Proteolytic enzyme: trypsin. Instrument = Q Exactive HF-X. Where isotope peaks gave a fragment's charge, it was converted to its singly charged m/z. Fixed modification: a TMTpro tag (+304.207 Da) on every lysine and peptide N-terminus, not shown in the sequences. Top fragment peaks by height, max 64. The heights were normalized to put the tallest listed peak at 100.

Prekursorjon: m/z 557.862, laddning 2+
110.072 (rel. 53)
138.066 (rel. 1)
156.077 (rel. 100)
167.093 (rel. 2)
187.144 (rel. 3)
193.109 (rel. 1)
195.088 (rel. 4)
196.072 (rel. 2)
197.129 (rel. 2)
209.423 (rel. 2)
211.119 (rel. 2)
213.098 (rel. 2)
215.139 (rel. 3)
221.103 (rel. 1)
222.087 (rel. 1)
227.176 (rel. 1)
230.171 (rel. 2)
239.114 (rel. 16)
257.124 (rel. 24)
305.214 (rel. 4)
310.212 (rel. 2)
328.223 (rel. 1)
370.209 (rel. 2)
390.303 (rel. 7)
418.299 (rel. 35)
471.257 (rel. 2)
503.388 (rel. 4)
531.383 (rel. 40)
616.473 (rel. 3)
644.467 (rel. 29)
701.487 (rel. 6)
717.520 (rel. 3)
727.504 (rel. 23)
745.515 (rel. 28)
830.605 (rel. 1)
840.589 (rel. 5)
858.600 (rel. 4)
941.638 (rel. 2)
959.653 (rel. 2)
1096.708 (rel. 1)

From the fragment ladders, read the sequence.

Precursor m/z 557.862 at 2+ works out to 1113.709 Da neutral mass.

y ions read from the C-terminal end; the starting point is water plus a proton (19.018):
y1 156.077: +137.059 = H
y2 257.124: +101.047 = T
y3 370.209: +113.085 = L/I
y4 471.257: +101.048 = T
Whole peptide (MH+) minus the last y ion: 643.46 = a gap of unknown composition

b series, N-terminal end first, starting from the mass of a proton (1.007):
b1 418.299: +417.292 = L/I with the terminal +304.21
b2 531.383: +113.084 = L/I
b3 644.467: +113.084 = L/I
b4 745.515: +101.048 = T
b5 858.600: +113.085 = L/I
b6 959.653: +101.053 = T
Whole peptide (MH+, less water) minus the last b ion: 137.05 = H

Result: LILTLTH, 1113.708 Da (calculated). Caveat: nothing in these steps tells L from I.

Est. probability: 99%
Fragment assignments: immonium H (110.072), y1-H2O (138.066), y1 (156.077), internal LT-CO (187.144), internal LT-H2O (197.129), internal LT (215.139), internal IL (227.176), y2-H2O (239.114), y2 (257.124), cleaved tag (305.214), internal ILT-H2O (310.212), internal ILT (328.223), y3 (370.209), a1 (390.303), b1 (418.299), y4 (471.257), a2 (503.388), b2 (531.383), a3 (616.473), b3 (644.467), a4 (717.520), b4-H2O (727.504), b4 (745.515), a5 (830.605), b5-H2O (840.589), b5 (858.600), b6-H2O (941.638), b6 (959.653)